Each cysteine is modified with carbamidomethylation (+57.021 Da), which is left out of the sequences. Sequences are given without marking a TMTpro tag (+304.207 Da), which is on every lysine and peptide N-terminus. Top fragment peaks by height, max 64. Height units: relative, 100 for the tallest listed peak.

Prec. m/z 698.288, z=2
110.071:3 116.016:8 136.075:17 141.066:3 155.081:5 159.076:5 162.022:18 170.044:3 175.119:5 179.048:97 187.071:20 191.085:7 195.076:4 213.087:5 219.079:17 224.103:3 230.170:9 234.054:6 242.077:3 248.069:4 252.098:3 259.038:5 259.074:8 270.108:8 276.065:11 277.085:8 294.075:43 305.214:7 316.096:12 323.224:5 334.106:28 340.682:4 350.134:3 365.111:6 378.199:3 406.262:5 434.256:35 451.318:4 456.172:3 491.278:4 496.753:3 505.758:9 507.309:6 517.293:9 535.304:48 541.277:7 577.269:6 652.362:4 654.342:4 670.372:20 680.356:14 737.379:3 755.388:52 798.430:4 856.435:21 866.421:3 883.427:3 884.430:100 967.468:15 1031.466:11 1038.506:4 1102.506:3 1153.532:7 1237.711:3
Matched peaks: y1 +C 179.048, y2 +D 294.075, y3 +A 365.111, b1 +E 434.256, b2 +T 535.304, b4 +YG 755.388, b5 +E 884.430, b6 +M[Oxidation] 1031.466, b7 +A 1102.506, y2-H2O 276.065, b2-H2O 517.293, b3-H2O 680.356, b4-H2O 737.379, b5-H2O 866.421, b6-CH4SO 967.468, b7-CH4SO 1038.506, b8-CH4SO 1153.532, a1 406.262, a2 507.309, a3 670.372, a5 856.435, int GE-CO 159.076, int GE 187.071, int M[Oxidation]A-CO 191.085, int M[Oxidation]A 219.079, int EM[Oxidation]-H2O 259.074, int EM[Oxidation] 277.085, int GEM[Oxidation]-H2O 316.096, int GEM[Oxidation] 334.106, int YGE 350.134, imm. Y 136.075, tag ion 305.214
Assignment: ETYGEM[Oxidation]ADC
Confidence in the match: 99%
Mods: oxidation on M6; Elemental formula: C50[13C]7H87N11[15N]2O23S2; Calculated monoisotopic mass: 1394.5655 Da; Share of listed intensity explained: 80%; Backbone bonds with an ion: 7 of 8; Protein match: Albumin (ALB, P02768); Taxon: Homo sapiens; Specificity: one end was not made by the enzyme; Stretches of unproven order: Y3-G4

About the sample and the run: The sample analysed here came from Homo sapiens. Peptides were generated by digestion with trypsin. The spectra come from Orbitrap Exploris 480, and fragmentation was by HCD.